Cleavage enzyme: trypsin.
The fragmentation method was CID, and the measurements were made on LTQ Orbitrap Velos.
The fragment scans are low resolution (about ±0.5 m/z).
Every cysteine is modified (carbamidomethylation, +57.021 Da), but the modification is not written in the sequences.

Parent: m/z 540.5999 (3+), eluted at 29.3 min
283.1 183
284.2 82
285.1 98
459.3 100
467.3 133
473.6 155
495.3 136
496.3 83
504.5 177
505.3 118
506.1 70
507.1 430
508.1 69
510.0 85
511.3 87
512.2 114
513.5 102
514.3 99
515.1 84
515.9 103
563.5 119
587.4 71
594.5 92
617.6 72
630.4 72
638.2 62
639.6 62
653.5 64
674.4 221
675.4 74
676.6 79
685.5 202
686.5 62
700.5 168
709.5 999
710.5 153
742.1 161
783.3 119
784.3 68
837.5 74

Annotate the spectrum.
- y4, 459.3
- a4, 467.3
- b7++, 473.6
- b4, 495.3
- y9++, 563.5
- y5, 587.4
- y6, 674.4
- y6 13C, 675.4
- y11-H2O++, 676.6
- y11++, 685.5
- y12++, 742.1
- b6, 783.3
- b6 13C, 784.3
- y7, 837.5

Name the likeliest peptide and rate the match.
#1 HLEDCQYSQALKK | 0.99